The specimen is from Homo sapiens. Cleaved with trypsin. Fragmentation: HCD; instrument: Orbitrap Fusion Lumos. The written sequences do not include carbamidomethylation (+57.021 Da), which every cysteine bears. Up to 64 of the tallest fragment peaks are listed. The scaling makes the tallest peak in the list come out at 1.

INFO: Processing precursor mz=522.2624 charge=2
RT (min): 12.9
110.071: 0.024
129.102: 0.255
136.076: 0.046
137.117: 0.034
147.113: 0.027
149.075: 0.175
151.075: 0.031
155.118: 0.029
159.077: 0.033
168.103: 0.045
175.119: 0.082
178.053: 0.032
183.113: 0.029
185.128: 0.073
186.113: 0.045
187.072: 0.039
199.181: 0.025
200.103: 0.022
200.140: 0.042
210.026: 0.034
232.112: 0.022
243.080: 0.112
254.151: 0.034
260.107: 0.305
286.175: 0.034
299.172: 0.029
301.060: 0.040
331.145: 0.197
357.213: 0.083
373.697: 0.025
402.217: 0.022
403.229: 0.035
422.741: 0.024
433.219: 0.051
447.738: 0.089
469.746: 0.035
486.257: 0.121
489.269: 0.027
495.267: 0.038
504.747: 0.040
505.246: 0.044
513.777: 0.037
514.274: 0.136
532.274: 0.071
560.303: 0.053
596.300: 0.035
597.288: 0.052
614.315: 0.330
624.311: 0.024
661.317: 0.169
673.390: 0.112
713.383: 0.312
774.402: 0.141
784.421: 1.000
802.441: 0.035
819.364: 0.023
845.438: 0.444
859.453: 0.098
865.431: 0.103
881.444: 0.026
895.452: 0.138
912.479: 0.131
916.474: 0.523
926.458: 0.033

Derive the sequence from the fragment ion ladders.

Neutral mass 1042.510 Da (precursor m/z 522.2624, 2+).

The y ladder begins at 19.018 (water plus a proton) and is read from the C-terminus:
y1 185.128: +166.110 = R(+10.01)
y2 286.175: +101.047 = T
y3 357.213: +71.038 = A
y4 486.257: +129.044 = E
y5 614.315: +128.058 = Q
y6 713.383: +99.068 = V
y7 784.421: +71.038 = A
y8 912.479: +128.058 = Q
Gap from the last y ion to MH+: 131.04 = M

Stepping through the b ions from the N-terminus, beginning from a proton (1.007):
b2 260.107: +259.100 = a gap that could be C(+57.02) + V, or M + Q
b3 331.145: +71.038 = A

The spectrum is assigned to MQAVQEATR(+10), calculated mass 1042.510 Da.

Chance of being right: 99%
What each peak is:
| m/z | ion |
|---|---|
| 185.128 | y1 |
| 286.175 | y2 |
| 357.213 | y3 |
| 486.257 | y4 |
| 614.315 | y5 |
| 713.383 | y6 |
| 784.421 | y7 |
| 912.479 | y8 |
| 260.107 | b2 |
| 331.145 | b3 |
| 168.103 | y1-NH3 |
| 596.300 | y5-H2O |
| 597.288 | y5-NH3 |
| 895.452 | y8-NH3 |
| 447.738 | y8-H2O 2+ |
| 243.080 | b2-NH3 |
| 232.112 | a2 |
| 200.103 | QA internal |
| 299.172 | QAV internal |